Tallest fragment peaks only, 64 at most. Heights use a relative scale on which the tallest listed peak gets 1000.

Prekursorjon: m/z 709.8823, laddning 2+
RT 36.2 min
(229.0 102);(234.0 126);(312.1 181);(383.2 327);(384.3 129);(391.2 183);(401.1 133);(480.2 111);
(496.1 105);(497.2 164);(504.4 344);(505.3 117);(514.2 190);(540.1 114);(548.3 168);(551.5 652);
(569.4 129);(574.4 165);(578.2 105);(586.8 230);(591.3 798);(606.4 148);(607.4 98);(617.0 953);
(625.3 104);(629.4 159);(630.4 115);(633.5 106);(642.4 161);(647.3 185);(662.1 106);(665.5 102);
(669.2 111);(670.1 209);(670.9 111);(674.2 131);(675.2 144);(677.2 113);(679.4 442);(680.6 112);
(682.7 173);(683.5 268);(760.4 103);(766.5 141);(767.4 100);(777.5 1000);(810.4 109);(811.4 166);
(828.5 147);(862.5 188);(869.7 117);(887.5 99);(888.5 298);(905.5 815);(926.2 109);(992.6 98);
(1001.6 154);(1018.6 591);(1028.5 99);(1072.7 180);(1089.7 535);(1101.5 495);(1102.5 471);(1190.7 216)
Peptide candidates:
- NNTALQSVSLR[+0.9840]SK	probable
Mods: citrullination on R11 | Formula: C58H103N19O22 | Calculated mass: 1417.7525 Da | Precursor error: -1.7 ppm | Cleavages seen: 9 of 12 | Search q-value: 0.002 | Precursor neutral mass: 1417.750 Da | Order not fixed by the main ion series: S7-V8, S12-K13
Assigned peaks: 777.5 -> y7 | 905.5 -> y8 | 591.3 -> y5 | 1018.6 -> y9 | 1089.7 -> y10 | 504.4 -> y4 | 383.2 -> b4-H2O | 888.5 -> y8-NH3 | 1190.7 -> y11 | 514.2 -> b5 | 391.2 -> y3 | 312.1 -> b3-H2O | 811.4 -> b8-NH3 | 574.4 -> y5-NH3 | 497.2 -> b5-NH3 | 642.4 -> b6 | 828.5 -> b8 | 401.1 -> b4 | 234.0 -> y2 | 505.3 -> y4 M+1 | 810.4 -> b8-H2O | 625.3 -> b6-NH3 | 760.4 -> y7-NH3 | 229.0 -> b2 | 887.5 -> y8-H2O or a9 | 1028.5 -> b10

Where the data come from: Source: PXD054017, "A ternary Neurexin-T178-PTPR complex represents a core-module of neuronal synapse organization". The study's record names Mus musculus and Rattus norvegicus. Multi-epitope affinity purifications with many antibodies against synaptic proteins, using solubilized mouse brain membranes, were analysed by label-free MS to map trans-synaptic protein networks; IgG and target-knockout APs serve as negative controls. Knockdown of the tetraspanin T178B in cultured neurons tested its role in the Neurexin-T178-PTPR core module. Brain or neuron membrane fractions solubilized in CL-91, affinity-purified, run briefly on SDS-PAGE, lanes cut in two sections, in-gel trypsin digest; nanoLC C18, acetic acid/acetonitrile gradient, Orbitrap Elite (CID top10) or Q Exactive HF-X (HCD top25), positive mode. Conditions of this sample: material: brain membrane fraction; genotype: NRX3 knockout; treatment: affinity purification with anti-NRX3; method: Orbitrap Elite, CID top10. The proteins had been digested by trypsin. MS/MS fragmentation: CID. Low-resolution MS/MS; allow 0.5 m/z on fragment masses.